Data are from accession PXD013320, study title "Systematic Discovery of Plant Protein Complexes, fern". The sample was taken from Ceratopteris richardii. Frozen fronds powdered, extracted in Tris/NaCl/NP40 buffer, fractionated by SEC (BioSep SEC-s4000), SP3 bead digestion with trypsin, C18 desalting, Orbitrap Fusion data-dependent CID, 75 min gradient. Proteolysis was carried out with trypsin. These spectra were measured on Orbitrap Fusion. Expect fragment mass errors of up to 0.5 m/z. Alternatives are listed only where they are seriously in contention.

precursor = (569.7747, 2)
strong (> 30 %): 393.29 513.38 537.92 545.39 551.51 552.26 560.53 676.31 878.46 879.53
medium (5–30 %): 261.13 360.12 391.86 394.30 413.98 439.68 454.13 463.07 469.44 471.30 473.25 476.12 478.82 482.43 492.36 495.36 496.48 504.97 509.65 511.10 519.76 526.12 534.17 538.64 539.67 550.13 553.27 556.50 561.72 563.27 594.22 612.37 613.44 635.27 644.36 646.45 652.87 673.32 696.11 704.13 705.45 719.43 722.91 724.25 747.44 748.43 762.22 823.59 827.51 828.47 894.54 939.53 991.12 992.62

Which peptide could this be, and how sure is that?
LM[+15.9949]MAMGEALR (prob. 99%)

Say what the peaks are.
545.39: y5; 676.31: y6; 747.44: y7; 878.46: y8; 439.68: y8++; 513.38: y9++; 261.13: b2; 463.07: b4; 594.22: b5; 471.30: y4-NH3; 560.53: p-H2O++; 748.43: y7 iso1; 879.53: y8 iso1